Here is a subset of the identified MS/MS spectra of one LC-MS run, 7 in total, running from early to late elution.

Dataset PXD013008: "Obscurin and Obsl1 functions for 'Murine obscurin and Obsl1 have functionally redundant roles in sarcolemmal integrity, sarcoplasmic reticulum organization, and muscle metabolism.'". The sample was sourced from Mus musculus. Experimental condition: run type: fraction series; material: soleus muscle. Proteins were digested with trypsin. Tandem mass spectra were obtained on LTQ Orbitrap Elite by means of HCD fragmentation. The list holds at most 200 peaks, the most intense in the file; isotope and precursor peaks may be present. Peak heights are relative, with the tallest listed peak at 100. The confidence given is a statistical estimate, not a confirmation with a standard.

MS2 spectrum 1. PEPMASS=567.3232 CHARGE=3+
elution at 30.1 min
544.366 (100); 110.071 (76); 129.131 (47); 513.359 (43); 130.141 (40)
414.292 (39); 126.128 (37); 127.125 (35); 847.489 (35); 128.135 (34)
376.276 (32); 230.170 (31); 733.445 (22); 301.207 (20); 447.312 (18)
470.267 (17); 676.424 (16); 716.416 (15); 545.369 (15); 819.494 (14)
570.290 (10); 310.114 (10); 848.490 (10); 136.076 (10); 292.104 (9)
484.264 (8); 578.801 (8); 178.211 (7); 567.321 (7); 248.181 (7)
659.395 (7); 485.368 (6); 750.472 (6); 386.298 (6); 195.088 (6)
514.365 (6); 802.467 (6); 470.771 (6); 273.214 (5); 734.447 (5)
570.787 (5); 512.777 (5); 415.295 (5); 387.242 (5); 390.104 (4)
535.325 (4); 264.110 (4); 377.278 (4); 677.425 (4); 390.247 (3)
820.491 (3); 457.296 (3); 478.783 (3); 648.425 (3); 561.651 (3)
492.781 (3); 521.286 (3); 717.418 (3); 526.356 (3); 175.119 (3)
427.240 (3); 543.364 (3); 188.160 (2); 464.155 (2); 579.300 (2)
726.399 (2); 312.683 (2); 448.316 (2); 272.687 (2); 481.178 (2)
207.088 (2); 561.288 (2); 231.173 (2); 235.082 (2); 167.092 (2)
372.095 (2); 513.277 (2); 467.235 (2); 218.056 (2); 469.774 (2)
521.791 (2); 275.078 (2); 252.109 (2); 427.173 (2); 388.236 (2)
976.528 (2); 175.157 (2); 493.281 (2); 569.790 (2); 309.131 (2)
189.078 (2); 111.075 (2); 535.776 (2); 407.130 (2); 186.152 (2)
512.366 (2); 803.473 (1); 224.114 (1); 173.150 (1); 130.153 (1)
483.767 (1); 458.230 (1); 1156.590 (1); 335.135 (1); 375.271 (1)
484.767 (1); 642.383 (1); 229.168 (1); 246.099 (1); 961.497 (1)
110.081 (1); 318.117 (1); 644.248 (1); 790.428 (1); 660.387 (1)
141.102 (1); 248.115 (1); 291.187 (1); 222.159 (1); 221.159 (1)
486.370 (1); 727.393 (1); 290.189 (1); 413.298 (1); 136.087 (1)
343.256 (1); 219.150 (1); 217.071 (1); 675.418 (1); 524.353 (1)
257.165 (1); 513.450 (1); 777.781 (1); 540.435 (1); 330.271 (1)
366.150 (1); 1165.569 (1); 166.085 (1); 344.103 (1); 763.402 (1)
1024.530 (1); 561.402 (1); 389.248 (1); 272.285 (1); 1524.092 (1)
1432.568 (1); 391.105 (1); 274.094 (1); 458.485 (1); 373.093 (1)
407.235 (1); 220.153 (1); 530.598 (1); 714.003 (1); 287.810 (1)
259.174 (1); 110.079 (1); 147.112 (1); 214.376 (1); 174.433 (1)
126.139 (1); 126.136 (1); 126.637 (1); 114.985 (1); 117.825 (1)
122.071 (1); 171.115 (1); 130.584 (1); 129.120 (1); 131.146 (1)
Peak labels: 376.276 (y1+ +K[+229.1629]); 447.312 (y2+ +A); 544.366 (y3+ +P); 272.687 (y3++); 659.395 (y4+ +D); 716.416 (y5+ +G); 427.240 (y6++ +H); 484.264 (y7++ +N); 1024.530 (y8+ +G); 512.777 (y8++); 301.207 (b1+ +[+229.1629]-A); 414.292 (b2+ +L); 513.359 (b3+ +V); 676.424 (b4+ +Y); 733.445 (b5+ +G); 847.489 (b6+ +N); 492.781 (b7++ +H); 521.286 (b8++ +G); 1156.590 (b9+ +D); 578.801 (b9++); 526.356 (y3-H2O+); 483.767 (b7-H2O++); 569.790 (b9-H2O++); 570.290 (b9-NH3++); 273.214 (a1+); 386.298 (a2+); 485.368 (a3+); 648.425 (a4+); 819.494 (a6+); 561.651 (p-NH3+++); 567.321 (p+++); 167.092 (int. HG-CO); 195.088 (int. HG); 224.114 (int. NH-CO); 252.109 (int. NH); 309.131 (int. GNH); 310.114 (int. HGD); 335.135 (int. YGN); 366.150 (int. GNHG); 110.071 (imm. H); 136.076 (imm. Y); 230.170 (tag ion); 126.128 (reporter ion); 126.136 (reporter ion); 127.125 (reporter ion); 128.135 (reporter ion); 129.131 (reporter ion); 130.141 (reporter ion); 131.146 (reporter ion); 111.075 (imm. H isotope); 231.173 (tag ion isotope); 377.278 (y1+ isotope); 415.295 (b2+ isotope); 448.316 (y2+ isotope); 484.767 (y7++ isotope); 486.370 (a3+ isotope); 493.281 (b7++ isotope); 513.277 (y8++ isotope); 514.365 (b3+ isotope); 521.791 (b8++ isotope); 545.369 (y3+ isotope); 570.787 (b9-NH3++ isotope); 579.300 (b9++ isotope); 677.425 (b4+ isotope); 717.418 (y5+ isotope); 734.447 (b5+ isotope); 820.491 (a6+ isotope); 848.490 (b6+ isotope)
Ranking:
1) [+229.1629]-ALVYGNHGDPAK[+229.1629] - confident, 99%
Source protein: Enoyl-[acyl-carrier-protein] reductase, mitochondrial (Mecr, Q9DCS3); Organism: Mus musculus; Observed mass: 1698.948 Da

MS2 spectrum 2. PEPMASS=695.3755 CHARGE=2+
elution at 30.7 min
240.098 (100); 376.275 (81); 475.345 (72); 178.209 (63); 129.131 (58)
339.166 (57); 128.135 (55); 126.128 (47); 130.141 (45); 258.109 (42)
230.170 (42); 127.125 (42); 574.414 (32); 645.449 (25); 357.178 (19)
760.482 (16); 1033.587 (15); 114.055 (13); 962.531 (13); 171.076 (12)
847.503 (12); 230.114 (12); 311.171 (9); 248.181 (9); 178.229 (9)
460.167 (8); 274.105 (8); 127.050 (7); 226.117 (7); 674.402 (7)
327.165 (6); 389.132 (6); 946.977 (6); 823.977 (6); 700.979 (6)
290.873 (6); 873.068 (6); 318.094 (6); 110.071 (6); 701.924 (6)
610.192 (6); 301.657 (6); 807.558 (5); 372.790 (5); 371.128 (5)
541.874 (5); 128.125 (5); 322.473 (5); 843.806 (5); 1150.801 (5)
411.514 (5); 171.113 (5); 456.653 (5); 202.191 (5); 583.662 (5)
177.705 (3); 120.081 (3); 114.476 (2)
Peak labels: 376.275 (y1+ +K[+229.1629]); 475.345 (y2+ +V); 574.414 (y3+ +V); 645.449 (y4+ +A); 760.482 (y5+ +D); 847.503 (y6+ +S); 962.531 (y7+ +D); 1033.587 (y8+ +A); 114.055 (b1+ +[+42.0106]-A); 171.076 (b2+ +G); 258.109 (b3+ +S); 357.178 (b4+ +V); 240.098 (b3-H2O+); 339.166 (b4-H2O+); 230.114 (a3+); 171.113 (int. VA); 274.105 (int. ADS); 318.094 (int. DSD); 389.132 (int. ADSD); 230.170 (tag ion); 126.128 (reporter ion); 127.125 (reporter ion); 128.125 (reporter ion); 128.135 (reporter ion); 129.131 (reporter ion); 130.141 (reporter ion)
Ranking:
1) [+42.0106]-AGSVADSDAVVK[+229.1629] - confident, 99%
Source protein: Galectin-related protein (Lgalsl, Q8VED9); Organism: Mus musculus; Observed mass: 1388.736 Da

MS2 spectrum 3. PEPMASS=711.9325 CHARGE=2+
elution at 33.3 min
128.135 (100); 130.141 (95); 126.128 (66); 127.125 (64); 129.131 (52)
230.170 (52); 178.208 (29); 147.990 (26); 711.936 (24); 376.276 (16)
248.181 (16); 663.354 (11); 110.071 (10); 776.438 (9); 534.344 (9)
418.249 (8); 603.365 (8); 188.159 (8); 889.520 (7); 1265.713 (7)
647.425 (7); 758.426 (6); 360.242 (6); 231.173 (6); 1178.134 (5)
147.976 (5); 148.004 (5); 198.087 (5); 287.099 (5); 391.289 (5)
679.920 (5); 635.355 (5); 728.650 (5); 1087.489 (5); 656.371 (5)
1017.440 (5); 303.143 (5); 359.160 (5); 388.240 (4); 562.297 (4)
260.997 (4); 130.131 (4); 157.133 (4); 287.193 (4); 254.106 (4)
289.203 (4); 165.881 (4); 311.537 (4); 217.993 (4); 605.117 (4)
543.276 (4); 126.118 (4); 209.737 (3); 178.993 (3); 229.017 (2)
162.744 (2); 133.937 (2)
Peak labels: 376.276 (y1+ +K[+229.1629]); 534.344 (y3+ +SA); 647.425 (y4+ +L); 287.193 (b1+ +[+229.1629]-G); 388.240 (b2+ +T); 562.297 (b4+ +SS); 663.354 (b5+ +T); 776.438 (b6+ +I); 889.520 (b7+ +L); 758.426 (b6-H2O+); 360.242 (a2+); 635.355 (a5+); 711.936 (p++); 230.170 (tag ion); 126.118 (reporter ion); 126.128 (reporter ion); 127.125 (reporter ion); 128.135 (reporter ion); 129.131 (reporter ion); 130.131 (reporter ion); 130.141 (reporter ion); 231.173 (tag ion isotope)
Ranking:
1) [+229.1629]-GTSSTILSAK[+229.1629] - confident, 99%
Source protein: Large ribosomal subunit protein mL37 (Mrpl37, Q921S7); Organism: Mus musculus; Observed mass: 1421.850 Da

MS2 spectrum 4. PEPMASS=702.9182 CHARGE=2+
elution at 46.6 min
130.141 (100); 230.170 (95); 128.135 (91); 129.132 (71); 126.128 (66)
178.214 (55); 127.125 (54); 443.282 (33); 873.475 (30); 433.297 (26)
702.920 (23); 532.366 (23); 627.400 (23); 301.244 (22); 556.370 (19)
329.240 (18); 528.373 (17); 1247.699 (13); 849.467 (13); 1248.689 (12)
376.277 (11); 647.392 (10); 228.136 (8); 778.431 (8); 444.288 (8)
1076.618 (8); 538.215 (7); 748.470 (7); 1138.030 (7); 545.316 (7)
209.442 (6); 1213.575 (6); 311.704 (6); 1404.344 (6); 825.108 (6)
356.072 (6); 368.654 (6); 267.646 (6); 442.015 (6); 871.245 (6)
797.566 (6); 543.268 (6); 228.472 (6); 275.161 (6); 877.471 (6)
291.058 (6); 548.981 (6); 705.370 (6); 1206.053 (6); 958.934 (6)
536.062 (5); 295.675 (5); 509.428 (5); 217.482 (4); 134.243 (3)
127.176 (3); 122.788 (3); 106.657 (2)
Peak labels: 376.277 (y1+ +K[+229.1629]); 433.297 (y2+ +G); 532.366 (y3+ +V); 647.392 (y4+ +D); 778.431 (y5+ +M); 849.467 (y6+ +A); 1076.618 (y8+ +NL); 329.240 (b1+ +[+229.1629]-V); 443.282 (b2+ +N); 556.370 (b3+ +L); 627.400 (b4+ +A); 873.475 (b6+ +MD); 301.244 (a1+); 528.373 (a3+); 702.920 (p++); 228.136 (int. NL); 230.170 (tag ion); 126.128 (reporter ion); 127.125 (reporter ion); 128.135 (reporter ion); 129.132 (reporter ion); 130.141 (reporter ion); 444.288 (b2+ isotope)
Ranking:
1) [+229.1629]-VNLAMDVGK[+229.1629] - confident, 99%
Source protein: Pyruvate kinase PKM (Pkm, P52480); Organism: Mus musculus; Observed mass: 1403.822 Da

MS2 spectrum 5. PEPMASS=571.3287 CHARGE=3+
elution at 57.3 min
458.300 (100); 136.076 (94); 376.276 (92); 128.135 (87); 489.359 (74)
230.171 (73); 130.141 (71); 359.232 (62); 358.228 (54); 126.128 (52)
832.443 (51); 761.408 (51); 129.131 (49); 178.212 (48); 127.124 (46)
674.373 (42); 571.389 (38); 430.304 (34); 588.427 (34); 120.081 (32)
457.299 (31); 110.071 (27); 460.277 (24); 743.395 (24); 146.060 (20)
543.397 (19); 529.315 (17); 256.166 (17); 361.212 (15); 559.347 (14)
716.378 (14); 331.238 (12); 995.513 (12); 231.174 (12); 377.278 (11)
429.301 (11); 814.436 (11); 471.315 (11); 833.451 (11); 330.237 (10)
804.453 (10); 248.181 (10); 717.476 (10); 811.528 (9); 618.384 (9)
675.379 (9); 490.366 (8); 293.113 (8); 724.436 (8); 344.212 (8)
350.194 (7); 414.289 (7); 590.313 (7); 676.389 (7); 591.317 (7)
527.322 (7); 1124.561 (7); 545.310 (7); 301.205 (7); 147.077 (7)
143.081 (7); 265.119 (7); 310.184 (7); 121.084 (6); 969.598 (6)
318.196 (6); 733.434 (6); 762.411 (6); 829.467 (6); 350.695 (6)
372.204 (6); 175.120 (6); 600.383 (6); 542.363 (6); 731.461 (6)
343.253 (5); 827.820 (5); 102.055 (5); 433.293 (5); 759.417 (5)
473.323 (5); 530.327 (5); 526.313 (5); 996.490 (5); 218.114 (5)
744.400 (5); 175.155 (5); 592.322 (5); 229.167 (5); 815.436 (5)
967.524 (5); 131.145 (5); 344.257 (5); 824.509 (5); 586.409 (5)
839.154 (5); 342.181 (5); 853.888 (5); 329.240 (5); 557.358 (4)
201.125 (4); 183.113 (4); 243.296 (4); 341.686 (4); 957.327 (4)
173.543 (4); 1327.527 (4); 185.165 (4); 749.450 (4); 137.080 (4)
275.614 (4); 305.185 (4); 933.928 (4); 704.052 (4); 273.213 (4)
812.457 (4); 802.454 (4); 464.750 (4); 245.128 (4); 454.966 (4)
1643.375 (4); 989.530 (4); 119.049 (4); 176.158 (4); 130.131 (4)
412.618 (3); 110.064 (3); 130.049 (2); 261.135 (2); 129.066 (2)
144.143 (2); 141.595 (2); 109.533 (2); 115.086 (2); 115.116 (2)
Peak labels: 376.276 (y1+ +K[+229.1629]); 489.359 (y2+ +I); 588.427 (y3+ +V); 717.476 (y4+ +E); 361.212 (b1+ +[+229.1629]-M); 460.277 (b2+ +V); 559.347 (b3+ +V); 674.373 (b4+ +D); 761.408 (b5+ +S); 832.443 (b6+ +A); 995.513 (b7+ +Y); 1124.561 (b8+ +E); 743.395 (b5-H2O+); 814.436 (b6-H2O+); 804.453 (a6+); 102.055 (imm. E); 136.076 (imm. Y); 230.171 (tag ion); 126.128 (reporter ion); 127.124 (reporter ion); 128.135 (reporter ion); 129.131 (reporter ion); 130.131 (reporter ion); 130.141 (reporter ion); 131.145 (reporter ion); 137.080 (imm. Y isotope); 231.174 (tag ion isotope); 377.278 (y1+ isotope); 490.366 (y2+ isotope); 675.379 (b4+ isotope); 744.400 (b5-H2O+ isotope); 762.411 (b5+ isotope); 815.436 (b6-H2O+ isotope); 833.451 (b6+ isotope)
Ranking:
1) [+229.1629]-MVVDSAYEVIK[+229.1629] - confident, 99%
Source protein: L-lactate dehydrogenase B chain (Ldhb, P16125); Organism: Mus musculus; Observed mass: 1710.964 Da

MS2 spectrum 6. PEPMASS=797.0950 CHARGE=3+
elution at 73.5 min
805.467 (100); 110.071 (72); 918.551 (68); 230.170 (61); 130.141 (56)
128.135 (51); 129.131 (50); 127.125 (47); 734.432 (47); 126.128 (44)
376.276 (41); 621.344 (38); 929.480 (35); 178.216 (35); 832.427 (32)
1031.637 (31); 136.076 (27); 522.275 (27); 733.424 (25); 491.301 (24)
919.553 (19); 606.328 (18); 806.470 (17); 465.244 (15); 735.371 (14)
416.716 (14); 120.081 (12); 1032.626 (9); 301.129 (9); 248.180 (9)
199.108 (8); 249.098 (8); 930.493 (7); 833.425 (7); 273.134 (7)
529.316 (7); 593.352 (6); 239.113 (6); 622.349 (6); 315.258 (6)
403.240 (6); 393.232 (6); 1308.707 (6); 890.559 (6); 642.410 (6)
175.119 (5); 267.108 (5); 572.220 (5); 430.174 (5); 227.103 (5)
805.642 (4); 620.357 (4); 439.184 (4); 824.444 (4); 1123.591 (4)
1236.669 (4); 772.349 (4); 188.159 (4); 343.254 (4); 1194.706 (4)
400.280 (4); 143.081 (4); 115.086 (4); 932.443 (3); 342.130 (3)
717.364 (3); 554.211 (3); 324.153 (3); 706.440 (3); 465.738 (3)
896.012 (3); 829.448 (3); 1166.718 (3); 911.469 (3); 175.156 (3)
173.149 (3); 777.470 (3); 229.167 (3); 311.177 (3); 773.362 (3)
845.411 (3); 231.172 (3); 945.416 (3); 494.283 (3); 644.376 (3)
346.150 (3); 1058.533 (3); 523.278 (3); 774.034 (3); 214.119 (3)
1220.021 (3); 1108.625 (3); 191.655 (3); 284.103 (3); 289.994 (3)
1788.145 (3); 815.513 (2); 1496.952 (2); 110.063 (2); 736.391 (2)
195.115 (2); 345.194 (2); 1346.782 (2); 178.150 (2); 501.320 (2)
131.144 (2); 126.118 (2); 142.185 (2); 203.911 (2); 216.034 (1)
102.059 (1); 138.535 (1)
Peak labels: 376.276 (y1+ +K[+229.1629]); 491.301 (y2+ +D); 606.328 (y3+ +D); 735.371 (y4+ +E); 832.427 (y5+ +P); 416.716 (y5++); 929.480 (y6+ +P); 465.244 (y6++); 1058.533 (y7+ +E); 393.232 (b1+ +[+229.1629]-Y); 522.275 (b2+ +E); 621.344 (b3+ +V); 734.432 (b4+ +L); 805.467 (b5+ +A); 918.551 (b6+ +L); 1031.637 (b7+ +L); 1194.706 (b8+ +Y); 717.364 (y4-H2O+); 911.469 (y6-H2O+); 494.283 (a2+); 593.352 (a3+); 777.470 (a5+); 890.559 (a6+); 195.115 (int. PP); 199.108 (int. EP-CO); 227.103 (int. EP); 239.113 (int. HE-CO); 249.098 (int. HE-H2O); 267.108 (int. HE); 273.134 (int. YH-CO); 301.129 (int. YH); 324.153 (int. EPP); 342.130 (int. PED); 430.174 (int. YHE); 439.184 (int. PPED); 554.211 (int. PPEDD); 110.071 (imm. H); 136.076 (imm. Y); 230.170 (tag ion); 126.118 (reporter ion); 126.128 (reporter ion); 127.125 (reporter ion); 128.135 (reporter ion); 129.131 (reporter ion); 130.141 (reporter ion); 131.144 (reporter ion); 231.172 (tag ion isotope); 523.278 (b2+ isotope); 622.349 (b3+ isotope); 806.470 (b5+ isotope); 833.425 (y5+ isotope); 919.553 (b6+ isotope)
Ranking:
1) [+229.1629]-YEVLALLYHEPPEDDK[+229.1629] - confident, 99%
Source protein: Calsequestrin-1 (Casq1, O09165); Organism: Mus musculus; Observed mass: 2388.263 Da

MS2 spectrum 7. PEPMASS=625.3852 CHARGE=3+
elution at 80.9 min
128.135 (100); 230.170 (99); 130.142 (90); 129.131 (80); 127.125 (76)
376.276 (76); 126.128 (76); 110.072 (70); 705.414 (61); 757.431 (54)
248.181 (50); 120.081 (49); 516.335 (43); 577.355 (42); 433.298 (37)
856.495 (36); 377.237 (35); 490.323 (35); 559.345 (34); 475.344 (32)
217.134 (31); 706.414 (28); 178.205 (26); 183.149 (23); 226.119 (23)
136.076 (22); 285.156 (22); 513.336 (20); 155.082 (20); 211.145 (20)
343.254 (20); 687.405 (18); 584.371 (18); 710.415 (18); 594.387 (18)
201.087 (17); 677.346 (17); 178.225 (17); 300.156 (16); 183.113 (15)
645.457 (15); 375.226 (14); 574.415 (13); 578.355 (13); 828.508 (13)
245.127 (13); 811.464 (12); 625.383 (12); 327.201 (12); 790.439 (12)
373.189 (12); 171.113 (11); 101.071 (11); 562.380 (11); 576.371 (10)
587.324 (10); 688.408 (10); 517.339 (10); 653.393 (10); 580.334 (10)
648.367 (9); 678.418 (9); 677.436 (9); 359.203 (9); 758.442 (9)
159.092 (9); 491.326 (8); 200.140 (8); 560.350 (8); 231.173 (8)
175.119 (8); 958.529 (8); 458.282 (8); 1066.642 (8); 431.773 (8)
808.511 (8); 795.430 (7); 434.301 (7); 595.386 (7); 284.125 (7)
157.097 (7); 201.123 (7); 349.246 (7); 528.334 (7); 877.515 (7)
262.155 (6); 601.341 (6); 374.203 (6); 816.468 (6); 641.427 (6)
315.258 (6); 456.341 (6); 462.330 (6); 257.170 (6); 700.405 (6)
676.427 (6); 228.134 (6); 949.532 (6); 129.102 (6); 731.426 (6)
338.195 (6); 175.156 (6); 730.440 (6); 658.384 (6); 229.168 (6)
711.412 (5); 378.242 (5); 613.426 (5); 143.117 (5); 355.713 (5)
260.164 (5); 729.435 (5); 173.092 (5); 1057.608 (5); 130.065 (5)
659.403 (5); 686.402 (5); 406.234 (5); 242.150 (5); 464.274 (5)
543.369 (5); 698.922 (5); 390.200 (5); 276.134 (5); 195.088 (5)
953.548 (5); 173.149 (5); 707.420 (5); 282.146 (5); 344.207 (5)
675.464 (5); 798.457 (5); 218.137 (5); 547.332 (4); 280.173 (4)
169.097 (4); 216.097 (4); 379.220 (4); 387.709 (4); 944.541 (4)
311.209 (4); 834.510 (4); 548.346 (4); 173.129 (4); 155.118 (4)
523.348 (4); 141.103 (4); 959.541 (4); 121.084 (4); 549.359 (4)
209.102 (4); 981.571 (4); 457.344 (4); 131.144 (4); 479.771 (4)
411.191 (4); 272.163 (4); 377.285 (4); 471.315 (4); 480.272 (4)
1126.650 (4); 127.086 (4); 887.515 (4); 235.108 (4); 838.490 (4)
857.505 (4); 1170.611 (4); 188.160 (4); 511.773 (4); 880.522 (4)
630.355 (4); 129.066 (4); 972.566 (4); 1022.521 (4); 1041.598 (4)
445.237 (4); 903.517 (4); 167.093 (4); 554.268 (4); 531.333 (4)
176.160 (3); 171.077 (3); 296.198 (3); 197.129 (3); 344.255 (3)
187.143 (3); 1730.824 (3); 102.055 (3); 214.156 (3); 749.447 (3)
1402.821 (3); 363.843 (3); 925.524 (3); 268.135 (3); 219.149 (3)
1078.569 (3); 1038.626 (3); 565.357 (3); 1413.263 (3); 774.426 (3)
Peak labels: 376.276 (y1+ +K[+229.1629]); 475.344 (y2+ +V); 574.415 (y3+ +V); 645.457 (y4+ +A); 808.511 (y5+ +Y); 343.254 (b1+ +[+229.1629]-L); 458.282 (b2+ +D); 587.324 (b3+ +E); 700.405 (b4+ +L); 757.431 (b5+ +G); 856.495 (b6+ +V); 953.548 (b7+ +P); 1066.642 (b8+ +L); 838.490 (b6-H2O+); 315.258 (a1+); 729.435 (a5+); 828.508 (a6+); 625.383 (p+++); 102.055 (imm. E); 136.076 (imm. Y); 230.170 (tag ion); 126.128 (reporter ion); 127.125 (reporter ion); 128.135 (reporter ion); 129.131 (reporter ion); 130.142 (reporter ion); 131.144 (reporter ion); 231.173 (tag ion isotope); 344.255 (b1+ isotope); 857.505 (b6+ isotope)
Ranking:
1) [+229.1629]-LDELGVPLYAVVK[+229.1629] - confident, 99%
Source protein: Peroxiredoxin-like 2A (Prxl2a, Q9CYH2); Organism: Mus musculus; Observed mass: 1873.134 Da
Probable co-eluting peptide: [+229.1629]-FLSQPFQVAEVFTGHM[+15.9949]GK[+229.1629] [z=4] - 433.298 (y2+); 490.323 (b2+); 577.355 (b3+); 580.334 (y3+); 705.414 (b4+); 949.532 (b6+)